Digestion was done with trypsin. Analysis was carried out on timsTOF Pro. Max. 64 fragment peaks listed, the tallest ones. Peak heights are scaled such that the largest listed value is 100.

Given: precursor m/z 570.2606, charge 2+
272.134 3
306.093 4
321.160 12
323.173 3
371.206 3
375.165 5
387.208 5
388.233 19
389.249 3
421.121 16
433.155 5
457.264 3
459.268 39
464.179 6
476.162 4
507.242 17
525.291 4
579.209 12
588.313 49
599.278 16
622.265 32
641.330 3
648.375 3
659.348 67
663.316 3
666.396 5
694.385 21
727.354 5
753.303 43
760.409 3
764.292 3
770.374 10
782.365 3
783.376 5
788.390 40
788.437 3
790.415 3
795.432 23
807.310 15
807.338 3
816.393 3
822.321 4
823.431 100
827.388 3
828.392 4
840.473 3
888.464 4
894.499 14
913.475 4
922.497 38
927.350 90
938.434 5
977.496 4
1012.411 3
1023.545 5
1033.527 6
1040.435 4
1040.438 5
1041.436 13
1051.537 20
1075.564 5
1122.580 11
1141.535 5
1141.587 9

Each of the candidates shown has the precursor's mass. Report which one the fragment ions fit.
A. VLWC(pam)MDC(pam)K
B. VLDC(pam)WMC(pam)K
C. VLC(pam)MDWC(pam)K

C fits best. Matched fragment ions of the b and y series: 4 for A, 4 for B and 8 for C.

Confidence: 0.99
Fragment ions: y(6) at 927.350, y(5) at 753.303, y(4) at 622.265, y(3) at 507.242, internal C(pam)MD at 421.121, y(2) at 321.160, y(6)²⁺ at 464.179, internal MDW at 433.155, b(3) at 387.208, y(7) at 1040.435, internal DWC(pam) at 476.162